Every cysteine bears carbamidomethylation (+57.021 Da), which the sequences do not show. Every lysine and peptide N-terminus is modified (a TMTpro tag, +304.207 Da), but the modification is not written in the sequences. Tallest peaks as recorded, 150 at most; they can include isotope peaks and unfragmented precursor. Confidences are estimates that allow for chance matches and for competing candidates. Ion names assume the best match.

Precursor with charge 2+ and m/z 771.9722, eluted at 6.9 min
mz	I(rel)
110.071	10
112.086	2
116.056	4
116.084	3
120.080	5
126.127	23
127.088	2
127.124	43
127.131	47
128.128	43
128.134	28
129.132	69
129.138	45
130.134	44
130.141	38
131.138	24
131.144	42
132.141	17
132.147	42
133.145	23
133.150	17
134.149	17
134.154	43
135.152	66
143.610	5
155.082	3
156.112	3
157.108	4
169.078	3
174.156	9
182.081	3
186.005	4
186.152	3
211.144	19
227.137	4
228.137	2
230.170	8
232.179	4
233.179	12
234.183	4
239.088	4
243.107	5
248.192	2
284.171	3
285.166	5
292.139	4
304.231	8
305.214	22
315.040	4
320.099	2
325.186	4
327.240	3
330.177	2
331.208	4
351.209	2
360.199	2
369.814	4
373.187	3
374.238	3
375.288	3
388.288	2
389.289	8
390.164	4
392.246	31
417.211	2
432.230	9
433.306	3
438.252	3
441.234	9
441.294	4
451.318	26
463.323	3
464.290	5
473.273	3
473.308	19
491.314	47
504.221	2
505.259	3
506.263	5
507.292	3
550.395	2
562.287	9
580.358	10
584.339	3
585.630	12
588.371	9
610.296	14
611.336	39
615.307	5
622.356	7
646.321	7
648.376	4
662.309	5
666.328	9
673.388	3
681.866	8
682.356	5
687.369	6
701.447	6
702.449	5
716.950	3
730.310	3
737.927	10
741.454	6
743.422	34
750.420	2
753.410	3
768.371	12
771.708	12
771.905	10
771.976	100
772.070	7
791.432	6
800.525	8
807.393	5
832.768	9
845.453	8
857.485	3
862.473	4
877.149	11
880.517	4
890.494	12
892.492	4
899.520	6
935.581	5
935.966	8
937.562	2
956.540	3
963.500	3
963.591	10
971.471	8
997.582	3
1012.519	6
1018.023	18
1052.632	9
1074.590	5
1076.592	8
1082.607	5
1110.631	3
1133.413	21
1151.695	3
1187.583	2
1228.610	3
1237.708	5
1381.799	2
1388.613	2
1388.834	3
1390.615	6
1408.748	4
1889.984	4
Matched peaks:
451.32	y1 +K
580.36	y2 +E
743.42	y3 +Y
1052.63	y6 +PIV
1151.70	y7 +V
392.25	b1 +S
491.31	b2 +V
588.37	b3 +P
701.45	b4 +I
800.53	b5 +V
963.59	b6 +Y
433.31	y1-H2O
937.56	y5-H2O
473.31	b2-H2O
463.32	a2
935.58	a6
771.98	precursor++
473.27	internal-PIVY
305.21	intact tag
126.13	reporter ion
127.12	reporter ion
127.13	reporter ion
128.13	reporter ion
128.13	reporter ion
129.13	reporter ion
129.14	reporter ion
130.13	reporter ion
130.14	reporter ion
131.14	reporter ion
131.14	reporter ion
132.14	reporter ion
132.15	reporter ion
133.15	reporter ion
133.15	reporter ion
134.15	reporter ion
134.15	reporter ion
135.15	reporter ion
702.45	b4 isotope
Peptide matches:
1. SVPIVYEK | 0.99
Modified residues: only the fixed ones
Explained intensity: 61%
Specificity: one end was not made by the enzyme
Order taken from the database: none

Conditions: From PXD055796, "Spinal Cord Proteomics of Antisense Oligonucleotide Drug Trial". The sample originates from Homo sapiens. Experimental condition: run type: fraction series; material: spinal cord tissue; extract: high-pH reversed-phase peptide fraction; fraction: 05. Digestion enzyme: trypsin. How were the spectra acquired? On Orbitrap Astral, using HCD.